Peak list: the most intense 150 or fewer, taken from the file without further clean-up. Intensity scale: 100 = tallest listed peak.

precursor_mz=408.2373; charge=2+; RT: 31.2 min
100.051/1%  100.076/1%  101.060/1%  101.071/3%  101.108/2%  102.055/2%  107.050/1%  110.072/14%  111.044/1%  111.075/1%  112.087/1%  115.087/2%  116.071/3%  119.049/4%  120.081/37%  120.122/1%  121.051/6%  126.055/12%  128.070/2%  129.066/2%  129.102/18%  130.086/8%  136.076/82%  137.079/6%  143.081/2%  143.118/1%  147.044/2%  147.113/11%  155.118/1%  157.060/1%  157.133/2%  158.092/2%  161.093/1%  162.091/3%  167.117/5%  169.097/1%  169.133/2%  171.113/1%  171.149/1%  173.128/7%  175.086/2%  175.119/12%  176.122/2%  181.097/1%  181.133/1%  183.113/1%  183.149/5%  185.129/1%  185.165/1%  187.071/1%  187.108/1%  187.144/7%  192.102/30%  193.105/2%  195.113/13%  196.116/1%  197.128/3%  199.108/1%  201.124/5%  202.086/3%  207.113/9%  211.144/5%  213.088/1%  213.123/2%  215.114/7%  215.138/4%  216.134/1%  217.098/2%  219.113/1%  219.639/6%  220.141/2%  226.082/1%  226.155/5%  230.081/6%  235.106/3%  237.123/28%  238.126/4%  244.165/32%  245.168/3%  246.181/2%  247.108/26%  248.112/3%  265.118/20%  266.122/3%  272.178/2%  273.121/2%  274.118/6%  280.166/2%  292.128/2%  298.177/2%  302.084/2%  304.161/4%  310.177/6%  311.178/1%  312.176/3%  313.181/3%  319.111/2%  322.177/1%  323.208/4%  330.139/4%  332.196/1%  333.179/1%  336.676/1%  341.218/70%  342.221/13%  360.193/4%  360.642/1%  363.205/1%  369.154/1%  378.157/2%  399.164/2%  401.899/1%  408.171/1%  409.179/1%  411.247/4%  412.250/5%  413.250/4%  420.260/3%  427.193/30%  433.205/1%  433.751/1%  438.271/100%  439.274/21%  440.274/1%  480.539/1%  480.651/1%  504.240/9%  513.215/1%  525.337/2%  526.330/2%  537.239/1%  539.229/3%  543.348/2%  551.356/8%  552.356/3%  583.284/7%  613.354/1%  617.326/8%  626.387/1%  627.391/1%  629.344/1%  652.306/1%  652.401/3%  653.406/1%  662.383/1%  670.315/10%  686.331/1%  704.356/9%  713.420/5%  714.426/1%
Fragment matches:
- y4, 438.271
- immonium Y, 136.076
- y3, 341.218
- y2, 244.165
- a2, 237.123
- b2-H2O, 247.108
- y4 isotope, 439.274
- b2, 265.118
- y1-H2O, 129.102
- y3 isotope, 342.221
- int PP, 195.113
- y1, 147.113
- y5, 551.356
- y1-NH3, 130.086
- int TI-CO, 187.144
- immonium Y isotope, 137.079
- y4++, 219.639
- y2-H2O, 226.155
- int IP-CO, 183.149
- int IP, 211.144
- int PP-CO, 167.117
- y3-H2O, 323.208
- b3-H2O, 360.193
- a2 isotope, 238.126
- int TI, 215.138
- y5 isotope, 552.356
- y2 isotope, 245.168
- b2-H2O isotope, 248.112
- y4-H2O, 420.260
- b2 isotope, 266.122
- int TI-H2O, 197.128
- y6, 652.401
- y4++ isotope, 220.141
- immonium K, 101.108
- y6 isotope, 653.406
- int PP isotope, 196.116
- y4 2nd isotope, 440.274
Matches:
- YTIPPPK	99%
PTMs: none | Monoisotopic mass: 814.4589 Da | Intensity explained: 57%

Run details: Sample organism: Drosophila melanogaster. Proteins were proteolysed with trypsin. Acquisition details: instrument Q Exactive, fragmentation HCD.